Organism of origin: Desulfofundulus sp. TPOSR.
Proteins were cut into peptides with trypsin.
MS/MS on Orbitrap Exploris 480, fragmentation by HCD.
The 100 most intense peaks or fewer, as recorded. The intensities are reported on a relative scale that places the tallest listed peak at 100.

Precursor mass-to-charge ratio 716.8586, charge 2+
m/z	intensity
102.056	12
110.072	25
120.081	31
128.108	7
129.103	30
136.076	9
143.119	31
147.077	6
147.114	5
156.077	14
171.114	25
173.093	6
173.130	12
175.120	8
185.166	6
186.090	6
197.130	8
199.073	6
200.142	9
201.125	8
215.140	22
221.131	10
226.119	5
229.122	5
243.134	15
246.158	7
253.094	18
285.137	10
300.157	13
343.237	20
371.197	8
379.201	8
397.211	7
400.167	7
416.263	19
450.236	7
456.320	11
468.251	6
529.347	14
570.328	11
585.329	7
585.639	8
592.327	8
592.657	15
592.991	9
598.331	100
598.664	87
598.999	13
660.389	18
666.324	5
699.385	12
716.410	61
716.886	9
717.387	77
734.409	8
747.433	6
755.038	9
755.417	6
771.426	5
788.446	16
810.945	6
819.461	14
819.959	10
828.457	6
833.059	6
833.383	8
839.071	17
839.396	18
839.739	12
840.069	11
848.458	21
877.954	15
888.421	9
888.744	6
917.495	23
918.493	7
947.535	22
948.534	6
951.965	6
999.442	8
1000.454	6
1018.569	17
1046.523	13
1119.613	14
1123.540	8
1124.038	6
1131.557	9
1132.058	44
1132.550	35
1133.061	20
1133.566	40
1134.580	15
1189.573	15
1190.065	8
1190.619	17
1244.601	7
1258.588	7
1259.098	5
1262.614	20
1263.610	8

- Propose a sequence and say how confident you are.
  AVESEEQMLGLAR [high, 90%]

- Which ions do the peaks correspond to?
  175.120 y1; 246.158 y2; 416.263 y4; 529.347 y5; 660.389 y6; 788.446 y7; 917.495 y8; 1046.523 y9; 1133.566 y10; 1262.614 y11; 171.114 b2; 300.157 b3; 1258.588 b12; 771.426 y7-NH3; 450.236 y8-H2O 2+; 1244.601 y11-H2O; 999.442 b9-H2O; 143.119 a2; 102.056 imm. E; 918.493 y8 iso1; 1000.454 b9-H2O iso1; 1263.610 y11 iso1

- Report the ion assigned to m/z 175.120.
  At m/z 175.120: y1, corresponding to the last residue (R), charge 1+.

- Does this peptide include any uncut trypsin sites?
  No.

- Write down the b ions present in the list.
  b2, b3 and b12.

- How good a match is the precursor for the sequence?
  From the calculated m/z, 716.8587, an error of -0.1 ppm follows.